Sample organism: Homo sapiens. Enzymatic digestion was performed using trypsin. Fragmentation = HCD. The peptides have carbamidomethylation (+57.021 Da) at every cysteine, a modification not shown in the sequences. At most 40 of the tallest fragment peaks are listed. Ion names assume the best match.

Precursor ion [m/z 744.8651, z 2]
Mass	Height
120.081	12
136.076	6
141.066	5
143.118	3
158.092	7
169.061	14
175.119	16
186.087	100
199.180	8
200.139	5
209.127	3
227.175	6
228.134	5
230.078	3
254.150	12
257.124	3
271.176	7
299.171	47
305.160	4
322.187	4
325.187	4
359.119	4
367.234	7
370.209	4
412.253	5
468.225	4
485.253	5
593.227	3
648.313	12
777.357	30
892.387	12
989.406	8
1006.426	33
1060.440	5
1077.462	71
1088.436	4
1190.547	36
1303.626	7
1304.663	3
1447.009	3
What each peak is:
mz,ion
120.081,imm(F)
136.076,imm(Y)
158.092,a(2)
169.061,b(2)-NH3
175.119,y(1)
186.087,b(2)
199.180,internal LL-CO
200.139,internal NL-CO
227.175,internal LL
228.134,internal NL
230.078,internal NN(deam)
271.176,a(3)
299.171,b(3)
305.160,y(2)-NH3
322.187,y(2)
359.119,internal NN(deam)E
412.253,b(4)
468.225,y(3)-NH3
485.253,y(3)
648.313,y(4)
777.357,y(5)
892.387,y(6)
989.406,y(7)-NH3
1006.426,y(7)
1060.440,y(8)-NH3
1077.462,y(8)
1190.547,y(9)
1303.626,y(10)
Proposed sequence: ANLLANN(deam)EYYFR
Est. probability: 0.99
Mods: deamidation on N7; Calculated mass: 1487.7045 Da; Mass error: +7.5 ppm; Intensity explained: 90%; Bond coverage: 10 of 11; Observed mass: 1487.716 Da; Stretches of unproven order: A1-N2